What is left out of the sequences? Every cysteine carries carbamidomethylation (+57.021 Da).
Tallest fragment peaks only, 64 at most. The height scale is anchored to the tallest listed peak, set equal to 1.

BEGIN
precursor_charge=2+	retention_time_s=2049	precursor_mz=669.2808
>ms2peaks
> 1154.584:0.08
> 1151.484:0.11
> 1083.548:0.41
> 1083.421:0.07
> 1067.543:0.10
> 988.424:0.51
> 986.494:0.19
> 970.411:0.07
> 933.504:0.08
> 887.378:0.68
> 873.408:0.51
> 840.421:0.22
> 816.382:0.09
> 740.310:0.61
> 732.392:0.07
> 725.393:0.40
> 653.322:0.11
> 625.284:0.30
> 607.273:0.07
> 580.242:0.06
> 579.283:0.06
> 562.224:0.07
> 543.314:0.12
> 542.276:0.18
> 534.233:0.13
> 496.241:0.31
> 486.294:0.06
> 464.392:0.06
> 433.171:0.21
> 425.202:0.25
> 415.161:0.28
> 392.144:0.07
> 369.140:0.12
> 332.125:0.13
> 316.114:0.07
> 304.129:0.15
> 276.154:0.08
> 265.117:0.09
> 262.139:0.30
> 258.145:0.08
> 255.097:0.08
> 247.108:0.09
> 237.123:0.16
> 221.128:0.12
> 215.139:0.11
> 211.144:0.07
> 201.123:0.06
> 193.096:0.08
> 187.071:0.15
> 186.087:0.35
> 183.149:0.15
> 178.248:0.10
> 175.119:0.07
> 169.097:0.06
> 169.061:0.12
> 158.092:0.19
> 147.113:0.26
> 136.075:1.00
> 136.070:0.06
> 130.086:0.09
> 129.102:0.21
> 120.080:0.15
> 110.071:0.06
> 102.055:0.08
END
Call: EGYTFDEAYDK
Assignment confidence: 99%
Not ruled out: nothing close
Molecular formula: C60H80N12O23
Mass error: +0.8 ppm
Intensity explained: 54%
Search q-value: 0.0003
Residues the ladder does not order: E1-G2
Annotation: a1 = 102.055, imm. F = 120.080, y1-H2O = 129.102, y1-NH3 = 130.086, imm. Y = 136.075, y1 = 147.113, b2-H2O = 169.061, b2 = 187.071, int(YT-CO) = 237.123, int(YT-H2O) = 247.108, y2 = 262.139, int(YT) = 265.117, int(DEA) = 316.114, b3-H2O = 332.125, int(FDE) = 392.144, y3 = 425.202, b4-H2O = 433.171, y4 = 496.241, b5-H2O = 580.242, y5-H2O = 607.273, y5 = 625.284, y6 = 740.310, y7 = 887.378, y8-H2O = 970.411, y8 = 988.424, y9 = 1151.484

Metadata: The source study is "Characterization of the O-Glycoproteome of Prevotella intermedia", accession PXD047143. The sample material stems from Prevotella intermedia ATCC 25611 = DSM 20706. Recorded for this sample: strain: ATCC 25611. The proteins underwent trypsin digestion. The instrument was Orbitrap Fusion Lumos.